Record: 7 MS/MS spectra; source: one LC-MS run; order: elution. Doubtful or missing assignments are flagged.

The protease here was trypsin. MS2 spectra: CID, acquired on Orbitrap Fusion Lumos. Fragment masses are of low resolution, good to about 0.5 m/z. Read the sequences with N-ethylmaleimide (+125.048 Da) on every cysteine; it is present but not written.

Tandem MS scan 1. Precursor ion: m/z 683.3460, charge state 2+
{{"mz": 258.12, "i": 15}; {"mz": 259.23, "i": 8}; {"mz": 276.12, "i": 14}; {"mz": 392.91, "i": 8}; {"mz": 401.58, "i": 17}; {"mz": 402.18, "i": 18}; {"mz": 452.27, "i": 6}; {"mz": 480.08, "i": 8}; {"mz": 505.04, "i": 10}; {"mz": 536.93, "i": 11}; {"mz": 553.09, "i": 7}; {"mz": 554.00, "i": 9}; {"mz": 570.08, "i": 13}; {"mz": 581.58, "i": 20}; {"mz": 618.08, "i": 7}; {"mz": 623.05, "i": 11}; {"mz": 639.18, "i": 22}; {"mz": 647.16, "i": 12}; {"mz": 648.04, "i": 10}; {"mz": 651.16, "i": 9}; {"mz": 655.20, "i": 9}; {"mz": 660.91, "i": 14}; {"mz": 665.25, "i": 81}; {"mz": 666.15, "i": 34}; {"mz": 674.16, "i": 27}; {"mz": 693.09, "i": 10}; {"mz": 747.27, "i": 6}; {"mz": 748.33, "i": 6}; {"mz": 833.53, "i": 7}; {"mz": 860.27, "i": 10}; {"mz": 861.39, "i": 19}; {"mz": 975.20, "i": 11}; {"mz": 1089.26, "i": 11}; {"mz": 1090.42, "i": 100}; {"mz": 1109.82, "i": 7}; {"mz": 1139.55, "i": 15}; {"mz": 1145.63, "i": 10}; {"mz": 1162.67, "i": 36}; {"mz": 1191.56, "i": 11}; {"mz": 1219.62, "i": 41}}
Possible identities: {"VRDVYNINDEK as its M+1 isotope": "50%"}
Peak assignments: 258.12 -> y2-H2O, 276.12 -> y2, 452.27 -> b4-H2O, 505.04 -> y4, 618.08 -> y5, 747.27 -> b6, 860.27 -> b7, 1089.26 -> b9

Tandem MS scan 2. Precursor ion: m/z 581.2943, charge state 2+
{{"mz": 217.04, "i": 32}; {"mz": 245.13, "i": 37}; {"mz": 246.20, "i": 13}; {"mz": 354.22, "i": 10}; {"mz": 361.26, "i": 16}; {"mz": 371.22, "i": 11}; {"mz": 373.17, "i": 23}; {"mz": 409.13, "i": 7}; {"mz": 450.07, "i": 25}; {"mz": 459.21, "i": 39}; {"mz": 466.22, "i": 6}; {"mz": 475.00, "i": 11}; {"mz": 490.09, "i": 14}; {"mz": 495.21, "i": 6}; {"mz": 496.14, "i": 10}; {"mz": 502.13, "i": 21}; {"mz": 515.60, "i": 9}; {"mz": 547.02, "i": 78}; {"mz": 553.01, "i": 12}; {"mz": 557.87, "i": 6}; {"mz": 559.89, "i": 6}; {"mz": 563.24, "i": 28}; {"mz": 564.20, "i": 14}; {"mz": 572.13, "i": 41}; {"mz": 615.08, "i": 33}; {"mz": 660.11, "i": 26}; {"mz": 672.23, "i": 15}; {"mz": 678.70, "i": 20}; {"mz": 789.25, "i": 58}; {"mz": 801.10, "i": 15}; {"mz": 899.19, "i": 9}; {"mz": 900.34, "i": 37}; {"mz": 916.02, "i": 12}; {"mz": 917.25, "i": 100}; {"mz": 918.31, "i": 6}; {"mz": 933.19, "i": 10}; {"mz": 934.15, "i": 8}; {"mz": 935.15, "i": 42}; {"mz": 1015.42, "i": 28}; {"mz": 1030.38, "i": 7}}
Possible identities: {"MIQELGEDVK": "99%"}
Molecular formula: C49H84N12O18S; Monoisotopic mass: 1160.5747 Da; Bond coverage: 8 of 9
Peak assignments: 217.04 -> a2, 245.13 -> b2, 361.26 -> y3, 373.17 -> b3, 459.21 -> y8++, 490.09 -> y4, 502.13 -> b4, 515.60 -> y9++, 547.02 -> y5, 572.13 -> precursor-H2O++, 615.08 -> b5, 660.11 -> y6, 672.23 -> b6, 789.25 -> y7, 801.10 -> b7, 899.19 -> b8-NH3 or y8-H2O, 917.25 -> y8, 918.31 -> y8 isotope, 1015.42 -> b9, 1030.38 -> y9

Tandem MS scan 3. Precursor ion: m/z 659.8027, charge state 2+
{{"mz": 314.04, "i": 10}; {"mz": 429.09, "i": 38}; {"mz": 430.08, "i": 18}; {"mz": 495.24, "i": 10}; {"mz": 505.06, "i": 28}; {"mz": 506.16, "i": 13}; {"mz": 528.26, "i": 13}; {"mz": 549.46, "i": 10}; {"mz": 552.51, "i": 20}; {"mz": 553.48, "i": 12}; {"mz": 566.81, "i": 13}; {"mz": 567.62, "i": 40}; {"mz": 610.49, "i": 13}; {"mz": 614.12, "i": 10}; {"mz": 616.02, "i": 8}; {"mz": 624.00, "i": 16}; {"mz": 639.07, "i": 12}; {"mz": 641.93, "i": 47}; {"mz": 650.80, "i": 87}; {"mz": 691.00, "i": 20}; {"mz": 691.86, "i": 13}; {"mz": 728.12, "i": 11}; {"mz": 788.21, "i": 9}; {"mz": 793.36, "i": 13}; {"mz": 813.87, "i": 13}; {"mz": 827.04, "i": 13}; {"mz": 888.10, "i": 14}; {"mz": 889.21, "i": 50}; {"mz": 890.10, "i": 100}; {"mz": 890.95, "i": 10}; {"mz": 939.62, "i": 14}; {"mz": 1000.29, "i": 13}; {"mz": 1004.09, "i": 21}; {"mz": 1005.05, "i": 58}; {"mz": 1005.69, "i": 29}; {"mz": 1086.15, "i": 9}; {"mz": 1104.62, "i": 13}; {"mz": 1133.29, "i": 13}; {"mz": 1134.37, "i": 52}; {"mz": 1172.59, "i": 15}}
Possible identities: {"ILSDPEASEN[Deamidated]DK": "25%"}
Peak assignments: 314.04 -> b3, 429.09 -> b4, 650.80 -> precursor-H2O++, 793.36 -> y7, 890.10 -> y8, 890.95 -> y8 isotope, 1005.05 -> y9, 1172.59 -> b11

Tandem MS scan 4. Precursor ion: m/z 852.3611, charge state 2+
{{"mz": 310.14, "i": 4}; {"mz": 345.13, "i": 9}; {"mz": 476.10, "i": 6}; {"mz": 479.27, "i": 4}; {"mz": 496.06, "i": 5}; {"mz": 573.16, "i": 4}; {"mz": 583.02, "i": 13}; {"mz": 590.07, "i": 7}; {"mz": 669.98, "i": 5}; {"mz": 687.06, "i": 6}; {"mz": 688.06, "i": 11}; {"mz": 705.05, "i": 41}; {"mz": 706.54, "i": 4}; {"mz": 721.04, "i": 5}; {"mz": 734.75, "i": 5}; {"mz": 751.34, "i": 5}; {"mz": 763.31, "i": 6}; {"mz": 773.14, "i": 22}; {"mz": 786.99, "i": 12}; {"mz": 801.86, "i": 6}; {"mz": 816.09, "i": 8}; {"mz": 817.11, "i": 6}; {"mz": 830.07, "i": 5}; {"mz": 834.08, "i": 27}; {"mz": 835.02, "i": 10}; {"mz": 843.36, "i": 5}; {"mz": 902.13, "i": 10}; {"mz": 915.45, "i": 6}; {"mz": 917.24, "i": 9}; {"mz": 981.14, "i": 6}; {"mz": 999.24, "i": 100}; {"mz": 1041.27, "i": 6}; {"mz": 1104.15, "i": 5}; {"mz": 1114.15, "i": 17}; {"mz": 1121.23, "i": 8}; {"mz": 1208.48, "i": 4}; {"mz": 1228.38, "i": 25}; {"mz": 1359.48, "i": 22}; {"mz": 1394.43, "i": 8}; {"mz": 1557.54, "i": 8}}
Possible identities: {"TGWMNDPN[Deamidated]GFSWYK": "95%"}
Molecular formula: C79H102N18O23S; Monoisotopic mass: 1702.7086 Da; Bond coverage: 11 of 13
Peak assignments: 310.14 -> y2, 345.13 -> b3, 476.10 -> b4, 479.27 -> y3-NH3, 496.06 -> y3, 573.16 -> b5-NH3, 583.02 -> y4, 590.07 -> b5, 687.06 -> b6-H2O, 688.06 -> b6-NH3, 705.05 -> b6, 773.14 -> y12++, 786.99 -> y6, 843.36 -> precursor-H2O++, 902.13 -> y7, 917.24 -> b8, 981.14 -> y8-H2O, 999.24 -> y8, 1104.15 -> b10-NH3, 1114.15 -> y9, 1121.23 -> b10, 1208.48 -> b11, 1228.38 -> y10, 1359.48 -> y11, 1394.43 -> b12, 1557.54 -> b13

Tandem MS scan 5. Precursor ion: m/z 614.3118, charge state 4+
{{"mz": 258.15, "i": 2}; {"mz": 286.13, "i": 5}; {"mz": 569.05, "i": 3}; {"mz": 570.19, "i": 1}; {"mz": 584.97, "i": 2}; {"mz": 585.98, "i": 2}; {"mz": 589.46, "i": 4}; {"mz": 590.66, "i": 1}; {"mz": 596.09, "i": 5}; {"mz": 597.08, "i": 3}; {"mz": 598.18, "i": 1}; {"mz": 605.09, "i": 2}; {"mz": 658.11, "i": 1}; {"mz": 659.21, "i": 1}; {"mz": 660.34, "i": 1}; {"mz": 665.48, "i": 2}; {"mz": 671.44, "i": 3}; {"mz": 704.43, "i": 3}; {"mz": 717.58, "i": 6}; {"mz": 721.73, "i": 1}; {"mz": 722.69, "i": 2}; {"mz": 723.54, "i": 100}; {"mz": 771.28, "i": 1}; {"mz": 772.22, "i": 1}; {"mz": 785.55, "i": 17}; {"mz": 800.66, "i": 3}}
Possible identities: {"VWGVQFHPEVFHSEDGTQLLK as its M+1 isotope": "90%"}
Molecular formula: C114H165N29O32; Monoisotopic mass: 2452.2175 Da; Bond coverage: 5 of 20
Peak assignments: 258.15 -> a2, 286.13 -> b2, 671.44 -> y17+++, 704.43 -> y18+++, 723.54 -> y19+++ or b12-H2O++, 785.55 -> y20+++, 800.66 -> y14++

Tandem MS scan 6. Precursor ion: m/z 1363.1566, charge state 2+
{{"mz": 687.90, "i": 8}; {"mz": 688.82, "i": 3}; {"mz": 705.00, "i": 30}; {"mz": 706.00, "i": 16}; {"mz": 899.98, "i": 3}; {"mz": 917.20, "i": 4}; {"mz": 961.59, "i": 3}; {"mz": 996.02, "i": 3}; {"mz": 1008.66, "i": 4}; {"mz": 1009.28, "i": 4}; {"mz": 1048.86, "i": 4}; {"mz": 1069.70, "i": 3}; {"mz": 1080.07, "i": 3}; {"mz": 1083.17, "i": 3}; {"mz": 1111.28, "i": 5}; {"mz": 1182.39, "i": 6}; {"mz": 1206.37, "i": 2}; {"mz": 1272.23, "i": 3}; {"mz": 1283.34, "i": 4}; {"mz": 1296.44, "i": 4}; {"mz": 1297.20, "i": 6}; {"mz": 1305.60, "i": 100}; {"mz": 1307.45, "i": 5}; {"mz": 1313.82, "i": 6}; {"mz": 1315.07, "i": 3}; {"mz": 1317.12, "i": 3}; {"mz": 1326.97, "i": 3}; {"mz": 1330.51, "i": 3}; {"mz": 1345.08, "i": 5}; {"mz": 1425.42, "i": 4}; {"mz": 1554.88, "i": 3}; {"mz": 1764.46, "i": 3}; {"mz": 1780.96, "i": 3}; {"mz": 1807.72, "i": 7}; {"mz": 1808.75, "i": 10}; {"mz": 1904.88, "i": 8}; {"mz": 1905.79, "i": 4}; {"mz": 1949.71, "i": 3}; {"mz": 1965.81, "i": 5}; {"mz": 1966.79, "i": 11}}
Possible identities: {"DLLFNRPLAASTGSNSYPDNIGDMR as its M+1 isotope": "90%"}
Molecular formula: C116H182N34O40S; Monoisotopic mass: 2723.2973 Da; Bond coverage: 7 of 24
Peak assignments: 705.00 -> y6, 706.00 -> y6 isotope, 917.20 -> y8, 1111.28 -> b10, 1305.60 -> y24++, 1425.42 -> y13, 1807.72 -> b17, 1904.88 -> b18, 1905.79 -> b18 isotope, 1965.81 -> y19

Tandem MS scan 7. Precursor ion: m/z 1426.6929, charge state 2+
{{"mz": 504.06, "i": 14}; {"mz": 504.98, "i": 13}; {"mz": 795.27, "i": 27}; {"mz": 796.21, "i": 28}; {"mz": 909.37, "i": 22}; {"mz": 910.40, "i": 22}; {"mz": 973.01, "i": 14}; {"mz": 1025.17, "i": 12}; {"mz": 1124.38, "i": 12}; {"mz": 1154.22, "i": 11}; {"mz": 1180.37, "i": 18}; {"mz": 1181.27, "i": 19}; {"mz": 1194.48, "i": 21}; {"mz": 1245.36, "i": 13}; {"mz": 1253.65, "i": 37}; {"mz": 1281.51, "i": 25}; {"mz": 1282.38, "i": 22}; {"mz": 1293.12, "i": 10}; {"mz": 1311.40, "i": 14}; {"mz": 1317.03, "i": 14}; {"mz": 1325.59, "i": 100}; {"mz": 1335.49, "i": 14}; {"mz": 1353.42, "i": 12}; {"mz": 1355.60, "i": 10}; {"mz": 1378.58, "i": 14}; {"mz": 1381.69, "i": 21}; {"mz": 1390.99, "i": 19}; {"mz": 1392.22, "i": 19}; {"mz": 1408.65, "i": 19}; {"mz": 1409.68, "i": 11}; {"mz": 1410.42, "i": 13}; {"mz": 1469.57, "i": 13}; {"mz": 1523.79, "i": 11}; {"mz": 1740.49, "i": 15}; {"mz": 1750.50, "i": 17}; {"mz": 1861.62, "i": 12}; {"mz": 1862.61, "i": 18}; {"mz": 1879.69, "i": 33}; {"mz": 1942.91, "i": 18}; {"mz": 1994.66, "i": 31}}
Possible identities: {"TTPTGWTLDQCIQTGVDNPGHPFIK as its M+1 isotope": "75%", "TTPTGWTLDQCIQTGVDN[Deamidated]PGHPFIK": "15%"}
The extra dalton could be deamidation or an isotope peak.
Peak assignments (first sequence): 504.06 -> y4, 795.27 -> y7, 909.37 -> y8, 1180.37 -> y11, 1281.51 -> y12, 1282.38 -> y12 isotope, 1311.40 -> b11-H2O, 1325.59 -> y23++, 1750.50 -> y15, 1942.91 -> b17